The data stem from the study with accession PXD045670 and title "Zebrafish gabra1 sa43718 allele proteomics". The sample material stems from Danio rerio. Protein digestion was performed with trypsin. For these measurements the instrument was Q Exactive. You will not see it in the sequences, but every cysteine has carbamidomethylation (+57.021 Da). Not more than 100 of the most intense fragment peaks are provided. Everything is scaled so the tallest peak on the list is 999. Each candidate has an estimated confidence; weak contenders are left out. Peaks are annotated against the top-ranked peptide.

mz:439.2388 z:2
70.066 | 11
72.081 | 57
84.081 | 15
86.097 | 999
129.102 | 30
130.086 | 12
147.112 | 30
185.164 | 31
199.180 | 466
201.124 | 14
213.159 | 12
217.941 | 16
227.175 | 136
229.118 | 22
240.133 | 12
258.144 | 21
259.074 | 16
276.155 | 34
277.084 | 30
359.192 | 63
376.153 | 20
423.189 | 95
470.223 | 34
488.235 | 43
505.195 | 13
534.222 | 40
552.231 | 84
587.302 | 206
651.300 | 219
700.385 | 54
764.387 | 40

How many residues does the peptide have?
7 residues in total.

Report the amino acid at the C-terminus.
Lysine, symbol K.

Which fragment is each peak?
147.112	y1 +K
276.155	y2 +E
423.189	y3 +M(+15.99)
552.231	y4 +E
651.300	y5 +V
764.387	y6 +L
227.175	b2 +LL
129.102	y1-H2O
130.086	y1-NH3
258.144	y2-H2O
359.192	y3-CH4SO
488.235	y4-CH4SO
534.222	y4-H2O
587.302	y5-CH4SO
700.385	y6-CH4SO
199.180	a2
185.164	internal-LV-CO
201.124	internal-VE-CO
213.159	internal-LV
229.118	internal-VE
259.074	internal-EM(+15.99)-H2O
277.084	internal-EM(+15.99)
376.153	internal-VEM(+15.99)
505.195	internal-VEM(+15.99)E
72.081	immonium V
84.081	immonium K-NH3
86.097	immonium L/I

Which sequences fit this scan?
{"LLVEM(+15.99)EK": "99%"}

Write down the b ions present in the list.
b2.